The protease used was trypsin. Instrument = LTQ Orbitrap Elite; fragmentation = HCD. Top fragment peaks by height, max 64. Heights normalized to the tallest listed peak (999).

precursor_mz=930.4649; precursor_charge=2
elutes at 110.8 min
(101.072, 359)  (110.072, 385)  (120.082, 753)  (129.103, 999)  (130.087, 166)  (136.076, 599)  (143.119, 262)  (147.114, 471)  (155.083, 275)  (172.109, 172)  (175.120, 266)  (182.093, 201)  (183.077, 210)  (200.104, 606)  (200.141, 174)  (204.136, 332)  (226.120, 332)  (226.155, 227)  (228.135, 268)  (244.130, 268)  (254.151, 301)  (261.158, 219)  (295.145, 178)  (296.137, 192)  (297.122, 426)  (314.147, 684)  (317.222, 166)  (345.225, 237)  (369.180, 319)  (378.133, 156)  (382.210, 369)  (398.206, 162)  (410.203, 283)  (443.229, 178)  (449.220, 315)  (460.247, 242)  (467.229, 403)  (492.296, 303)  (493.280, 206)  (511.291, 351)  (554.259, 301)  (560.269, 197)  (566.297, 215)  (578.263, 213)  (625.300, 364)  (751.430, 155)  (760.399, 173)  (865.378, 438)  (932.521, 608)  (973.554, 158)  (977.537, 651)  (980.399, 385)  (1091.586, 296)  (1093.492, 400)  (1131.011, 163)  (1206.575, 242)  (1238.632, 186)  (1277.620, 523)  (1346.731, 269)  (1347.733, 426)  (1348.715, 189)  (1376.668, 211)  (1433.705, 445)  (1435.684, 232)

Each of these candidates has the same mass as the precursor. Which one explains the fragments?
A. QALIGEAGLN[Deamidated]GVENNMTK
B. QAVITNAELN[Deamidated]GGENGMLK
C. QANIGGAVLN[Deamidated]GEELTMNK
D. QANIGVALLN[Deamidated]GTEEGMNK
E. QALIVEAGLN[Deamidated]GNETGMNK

D fits best. Matching the b and y ions to the spectrum gives 2 for A, 2 for B, 6 for C, 13 for D and 4 for E.

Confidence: 0.99
Fragment annotation: y1-H2O (129.103), b3 (314.147), b10-H2O (977.537), b2 (200.104), y12 (1277.620), y1 (147.114), y14 (1433.705), y8 (865.378), b3-NH3 (297.122), b5-NH3 (467.229), y10 (1093.492), y9 (980.399), a1 (101.072), y4 (449.220), b4-NH3 (410.203), int(NI) (228.135), y2-NH3 (244.130), y11 (1206.575), y2 (261.158), b6-NH3 (566.297), y5 (578.263), y13 (1376.668), b2-NH3 (183.077), b2-H2O (182.093), b3-H2O (296.137), int(NI-CO) (200.141), a2 (172.109), y1-NH3 (130.087)